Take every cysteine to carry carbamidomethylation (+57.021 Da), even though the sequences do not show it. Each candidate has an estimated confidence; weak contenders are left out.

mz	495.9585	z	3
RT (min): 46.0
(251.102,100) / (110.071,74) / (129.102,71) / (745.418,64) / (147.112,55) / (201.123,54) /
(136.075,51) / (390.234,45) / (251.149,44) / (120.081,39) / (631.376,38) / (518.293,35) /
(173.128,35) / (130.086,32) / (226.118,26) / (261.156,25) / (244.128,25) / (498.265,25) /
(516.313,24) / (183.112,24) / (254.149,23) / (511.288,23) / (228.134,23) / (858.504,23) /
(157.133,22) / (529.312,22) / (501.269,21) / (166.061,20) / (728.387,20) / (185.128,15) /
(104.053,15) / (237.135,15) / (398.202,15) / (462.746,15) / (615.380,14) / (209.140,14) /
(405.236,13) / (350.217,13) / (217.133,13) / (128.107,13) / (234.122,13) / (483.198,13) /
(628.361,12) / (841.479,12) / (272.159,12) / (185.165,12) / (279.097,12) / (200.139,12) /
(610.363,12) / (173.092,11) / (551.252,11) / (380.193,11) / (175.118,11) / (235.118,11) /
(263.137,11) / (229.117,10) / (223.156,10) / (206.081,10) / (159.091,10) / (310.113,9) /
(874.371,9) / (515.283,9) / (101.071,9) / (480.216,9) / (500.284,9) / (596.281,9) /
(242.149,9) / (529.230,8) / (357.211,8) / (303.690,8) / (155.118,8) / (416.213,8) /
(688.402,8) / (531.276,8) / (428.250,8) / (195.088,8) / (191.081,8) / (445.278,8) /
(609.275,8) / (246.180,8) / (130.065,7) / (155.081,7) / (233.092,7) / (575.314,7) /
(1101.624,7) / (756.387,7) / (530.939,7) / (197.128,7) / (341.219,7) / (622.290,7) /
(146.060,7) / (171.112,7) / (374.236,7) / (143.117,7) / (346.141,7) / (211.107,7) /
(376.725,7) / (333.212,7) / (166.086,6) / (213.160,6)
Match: VTALSGVLNLQGSVK [99%]
PTMs: none
Precursor error: -1.7 ppm
Neutral mass: 1484.854 Da
Peak identities:
101.07 immonium Q
129.10 y1-H2O
130.09 y1-NH3
147.11 y1
173.13 a2
183.11 b2-H2O
201.12 b2
226.12 int(SGV-H2O)
244.13 int(SGV)
246.18 y2
254.15 b3-H2O
272.16 b3
333.21 y3
341.22 int(LNL)
357.21 int(LSGV)
390.23 y4
500.28 y5-H2O
501.27 y5-NH3
511.29 b6-H2O
518.29 y5
628.36 b7
631.38 y6
728.39 y7-NH3
745.42 y7
841.48 y8-NH3
858.50 y8
1101.62 y11
Likely co-fragmented peptide: DYIHVMDLADGHVAALNK (4+, m/z 496.25): y2 261.16, b2 279.10, y3 374.24, y4 445.28, y5 516.31, y6 615.38, b7 874.37

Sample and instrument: The sample originates from Arabidopsis thaliana. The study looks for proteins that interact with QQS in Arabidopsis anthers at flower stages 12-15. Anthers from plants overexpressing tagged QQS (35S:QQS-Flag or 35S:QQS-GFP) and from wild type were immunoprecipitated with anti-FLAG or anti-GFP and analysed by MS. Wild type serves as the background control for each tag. Sample details: material: anthers; time: flower stage 12-15; genotype: QQS overexpression (35S:QQS-Flag); extract: anti-FLAG immunoprecipitation. The enzyme used for digestion was trypsin. For these measurements the instrument was LTQ and fragmentation was done by HCD.